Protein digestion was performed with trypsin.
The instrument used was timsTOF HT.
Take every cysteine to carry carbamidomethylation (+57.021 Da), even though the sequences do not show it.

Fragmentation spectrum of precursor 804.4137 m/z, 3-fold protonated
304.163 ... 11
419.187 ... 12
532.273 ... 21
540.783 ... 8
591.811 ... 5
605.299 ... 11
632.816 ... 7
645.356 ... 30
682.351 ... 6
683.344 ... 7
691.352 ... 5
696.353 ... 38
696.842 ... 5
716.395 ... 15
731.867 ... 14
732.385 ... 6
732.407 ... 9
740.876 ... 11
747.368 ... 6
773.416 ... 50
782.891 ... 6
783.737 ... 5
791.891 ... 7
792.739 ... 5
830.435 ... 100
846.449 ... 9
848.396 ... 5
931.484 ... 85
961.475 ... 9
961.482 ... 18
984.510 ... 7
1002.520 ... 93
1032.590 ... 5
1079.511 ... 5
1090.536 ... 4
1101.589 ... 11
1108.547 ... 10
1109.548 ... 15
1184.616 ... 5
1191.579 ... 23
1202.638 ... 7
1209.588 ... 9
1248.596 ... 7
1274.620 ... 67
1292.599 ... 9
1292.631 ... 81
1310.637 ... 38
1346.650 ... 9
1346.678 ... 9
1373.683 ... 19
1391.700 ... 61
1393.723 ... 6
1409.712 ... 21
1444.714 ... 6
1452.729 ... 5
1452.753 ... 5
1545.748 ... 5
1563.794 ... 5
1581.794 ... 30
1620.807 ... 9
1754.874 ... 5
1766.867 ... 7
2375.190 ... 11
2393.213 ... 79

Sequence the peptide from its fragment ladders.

Precursor m/z 804.4137 at 3+ works out to 2410.219 Da neutral mass.

Reading the y ions from the C-terminus, with water plus a proton (19.018) as the start:
y2 304.163: +285.145 = tentatively E + R, or V + W, order unknown
y3 419.187: +115.024 = D
y4 532.273: +113.086 = L/I
y5 645.356: +113.083 = L/I
y6 716.395: +71.039 = A
y7 773.416: +57.021 = G
y8 830.435: +57.019 = G
y9 931.484: +101.049 = T
y10 1002.520: +71.036 = A
y11 1101.589: +99.069 = V
y12 1202.638: +101.049 = T
MH+ - last y ion: 1208.59 = an unread stretch

b series, read from the N-terminus, beginning at a proton (1.007):
b(n) 732.407: +731.400 = an unread stretch
b(n) 846.449: +114.042 = N
b(n) 961.475: +115.026 = D
b(n) 1108.547: +147.072 = F
b(n) 1209.588: +101.041 = T
b(n) 1310.637: +101.049 = T
b(n) 1409.712: +99.075 = V
b(n) 1581.794: +172.082 = tentatively A + T, order unknown
b(n) 1766.867: +185.073 = tentatively A + N, or G + Q, order unknown

What the steps support is (731.400 Da)NDFTTVATGGALLD(285.145 Da); they leave the rest open. I and L are not distinguished.

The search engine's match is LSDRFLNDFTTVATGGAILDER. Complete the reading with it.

- LSDRFL: calculated 731.397, observed 731.400
- ER: calculated 285.144, observed 285.145
The whole peptide comes to 2410.213 Da, against 2410.219 measured.

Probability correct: 0.99
Annotation: y2 at 304.16; y3 at 419.19; y4 at 532.27; y5 at 645.36; y6 at 716.40; y7 at 773.42; y8 at 830.44; y9 at 931.48; y10 at 1002.52; y11 at 1101.59; y12 at 1202.64; b6 at 732.41; b7 at 846.45; b8 at 961.48; b9 at 1108.55; b10 at 1209.59; b10++ at 605.30; b11 at 1310.64; b12 at 1409.71; b13++ at 740.88; b14 at 1581.79; b17 at 1766.87; y10-H2O at 984.51; y18-H2O++ at 961.48; b9-H2O at 1090.54; b10-H2O at 1191.58; b11-H2O at 1292.63; b12-H2O at 1391.70; b12-H2O++ at 696.35; b12-NH3++ at 696.84; b13-H2O++ at 731.87; b14-H2O at 1563.79; b14-NH3++ at 782.89; b15-H2O at 1620.81